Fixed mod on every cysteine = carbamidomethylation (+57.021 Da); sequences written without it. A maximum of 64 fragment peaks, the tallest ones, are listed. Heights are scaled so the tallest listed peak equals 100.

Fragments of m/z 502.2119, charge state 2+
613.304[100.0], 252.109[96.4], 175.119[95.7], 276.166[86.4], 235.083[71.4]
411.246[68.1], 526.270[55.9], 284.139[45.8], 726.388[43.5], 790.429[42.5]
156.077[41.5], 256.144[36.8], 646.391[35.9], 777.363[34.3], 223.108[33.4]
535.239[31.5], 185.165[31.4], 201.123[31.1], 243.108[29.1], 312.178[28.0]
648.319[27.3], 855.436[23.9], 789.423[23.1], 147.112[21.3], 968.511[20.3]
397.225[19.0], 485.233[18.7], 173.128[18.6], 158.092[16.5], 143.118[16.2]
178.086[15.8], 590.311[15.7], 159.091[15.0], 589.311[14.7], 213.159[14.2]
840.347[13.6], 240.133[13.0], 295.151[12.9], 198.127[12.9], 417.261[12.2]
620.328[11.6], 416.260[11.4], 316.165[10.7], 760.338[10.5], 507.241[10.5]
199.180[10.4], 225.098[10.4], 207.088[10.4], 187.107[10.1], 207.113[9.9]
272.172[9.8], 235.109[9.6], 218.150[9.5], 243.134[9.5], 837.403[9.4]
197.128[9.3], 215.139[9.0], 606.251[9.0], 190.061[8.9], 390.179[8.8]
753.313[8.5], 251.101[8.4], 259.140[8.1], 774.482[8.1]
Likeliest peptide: YSFDTFSH (prob. 0.85); alternatively none of these (prob. 0.15)
Modifications: none | Calculated mass: 1002.4083 Da | Cleavages seen: 6 of 7 | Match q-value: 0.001 | Precursor neutral mass: 1002.409 Da | Residues the ladder does not order: D4-T5
Peak identities: y1 156.077, a2 223.108, y2-H2O 225.098, y2 243.108, b2 251.101, y3 390.179, y5 606.251, y6 753.313, y7 840.347

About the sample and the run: Biological source: Rattus norvegicus. Experimental condition: strain: Sprague-Dawley; material: liver; treatment: none (standard diet alone); dose: 0 mg/kg body weight; medium: standard diet; time: 12 weeks. Digestion protease: trypsin. The instrument was Q Exactive, and the fragmentation method was HCD.